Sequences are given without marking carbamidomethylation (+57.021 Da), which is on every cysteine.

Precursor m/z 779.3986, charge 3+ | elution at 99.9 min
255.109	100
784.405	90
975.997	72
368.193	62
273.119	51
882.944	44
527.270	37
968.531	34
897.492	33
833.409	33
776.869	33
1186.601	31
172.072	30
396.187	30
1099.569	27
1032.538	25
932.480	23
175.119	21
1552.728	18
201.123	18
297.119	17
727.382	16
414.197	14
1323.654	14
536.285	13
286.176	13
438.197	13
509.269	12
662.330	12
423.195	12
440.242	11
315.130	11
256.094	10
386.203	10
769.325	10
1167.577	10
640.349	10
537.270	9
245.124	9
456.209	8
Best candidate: NGTISVVLGGDHSMAIGSISGHAR
Probability: 99%
Monoisotopic mass: 2335.1703 Da | Share of listed intensity explained: 84% | From protein: Arginase-1 (Arg1, P07824) | Taxon: Rattus norvegicus
Fragment matches:
172.07 → b2
175.12 → y1
201.12 → internal IS
245.12 → a3
255.11 → b3-H2O
256.09 → b3-NH3
273.12 → b3
286.18 → internal SVV
368.19 → b4-H2O
386.20 → b4
456.21 → b5-NH3
527.27 → y5
640.35 → y6
662.33 → y13²⁺
727.38 → y7
776.87 → y16²⁺
784.41 → y8
833.41 → y17²⁺
882.94 → y18²⁺
897.49 → y9
932.48 → y19²⁺
968.53 → y10
976.00 → y20²⁺
1032.54 → y21²⁺
1099.57 → y11
1186.60 → y12
1323.65 → y13
1552.73 → y16

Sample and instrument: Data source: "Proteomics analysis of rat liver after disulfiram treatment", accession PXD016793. The specimen is from Rattus norvegicus. The sample: strain: Sprague-Dawley; material: liver; treatment: none (standard diet alone); dose: 0 mg/kg body weight; medium: standard diet; time: 12 weeks. Cleavage enzyme: trypsin. Spectra from Q Exactive, fragmentation method HCD.